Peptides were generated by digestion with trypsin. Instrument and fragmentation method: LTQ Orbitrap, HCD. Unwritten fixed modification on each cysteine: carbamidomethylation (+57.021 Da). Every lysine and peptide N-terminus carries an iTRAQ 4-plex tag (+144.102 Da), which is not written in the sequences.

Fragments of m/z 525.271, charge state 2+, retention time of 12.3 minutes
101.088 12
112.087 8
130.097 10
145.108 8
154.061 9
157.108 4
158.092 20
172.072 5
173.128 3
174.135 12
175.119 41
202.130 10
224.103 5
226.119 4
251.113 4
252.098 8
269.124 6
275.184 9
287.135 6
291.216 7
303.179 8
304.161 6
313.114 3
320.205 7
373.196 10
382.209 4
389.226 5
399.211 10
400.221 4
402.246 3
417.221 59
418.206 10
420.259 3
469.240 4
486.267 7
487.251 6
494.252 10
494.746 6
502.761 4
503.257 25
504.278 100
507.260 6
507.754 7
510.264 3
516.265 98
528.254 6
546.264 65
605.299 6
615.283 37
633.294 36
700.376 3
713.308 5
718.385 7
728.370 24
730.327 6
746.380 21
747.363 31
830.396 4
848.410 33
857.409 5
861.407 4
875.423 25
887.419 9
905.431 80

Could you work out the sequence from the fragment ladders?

Converting the precursor at m/z 525.271 (2+) to neutral mass gives 1048.527 Da.

y ions in order from the C-terminus, measured from water plus a proton (19.018):
y1 175.119: +156.101 = R
y2 304.161: +129.042 = E
y4 504.278: +200.117 = possibly L/I + S, or T + V (order not shown)
y6 747.363: +243.085 = possibly D + Q, or E + N, or G + W (order not shown)
y7 848.410: +101.047 = T
MH+ - last y ion: 201.12 = G with the terminal +144.10

Here is the b series, read from the N-terminus and starting from a proton (1.007):
b1 202.130: +201.123 = G with the terminal +144.10
b2 303.179: +101.049 = T
b3 417.221: +114.042 = N
b4 546.264: +129.043 = E
b5 633.294: +87.030 = S
b6 746.380: +113.086 = L/I
b7 875.423: +129.043 = E
End of the b ladder to MH+ - H2O: 156.10 = R

With a calculated mass of 1048.527 Da, GTNESLER is the matched peptide. The mass differences alone cannot distinguish L from I.

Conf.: 99%
Explained peaks:
112.087	immonium R-NH3
145.108	tag ion
157.108	y(1)-H2O
158.092	y(1)-NH3
174.135	a(1)
175.119	y(1)
202.130	b(1)
275.184	a(2)
287.135	y(2)-NH3
303.179	b(2)
304.161	y(2)
389.226	a(3)
399.211	b(3)-H2O
400.221	y(3)-NH3
417.221	b(3)
486.267	y(4)-H2O
487.251	y(4)-NH3
504.278	y(4)
516.265	p-H2O++
528.254	b(4)-H2O
546.264	b(4)
605.299	a(5)
615.283	b(5)-H2O
633.294	b(5)
718.385	a(6)
728.370	b(6)-H2O
746.380	b(6)
747.363	y(6)
830.396	y(7)-H2O
848.410	y(7)
857.409	b(7)-H2O
875.423	b(7)